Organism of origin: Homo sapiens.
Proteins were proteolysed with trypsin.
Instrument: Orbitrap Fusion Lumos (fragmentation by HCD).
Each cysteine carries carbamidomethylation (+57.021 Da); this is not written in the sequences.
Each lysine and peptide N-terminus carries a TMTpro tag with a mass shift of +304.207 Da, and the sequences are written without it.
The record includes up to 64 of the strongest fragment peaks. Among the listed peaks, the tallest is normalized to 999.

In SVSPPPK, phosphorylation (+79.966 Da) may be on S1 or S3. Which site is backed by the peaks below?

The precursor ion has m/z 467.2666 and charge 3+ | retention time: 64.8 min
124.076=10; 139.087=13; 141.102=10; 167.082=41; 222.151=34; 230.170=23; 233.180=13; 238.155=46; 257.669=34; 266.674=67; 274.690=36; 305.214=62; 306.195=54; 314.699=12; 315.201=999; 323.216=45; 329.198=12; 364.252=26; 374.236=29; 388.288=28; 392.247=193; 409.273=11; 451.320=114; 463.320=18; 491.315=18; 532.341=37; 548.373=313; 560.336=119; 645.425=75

The ions b1 at 392.247 and b2 at 491.315 fit S3 and not S1. SVS(+79.97)PPPK, modified at S3.

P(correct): 99%
Fragment annotation:
ion	m/z
y2++	274.690
whole tag	305.214
y3-NH3++	314.699
y3++	323.216
a1	364.252
b1	392.247
y1	451.320
a2	463.320
b2	491.315
y2	548.373
b3-H3PO4	560.336
y3	645.425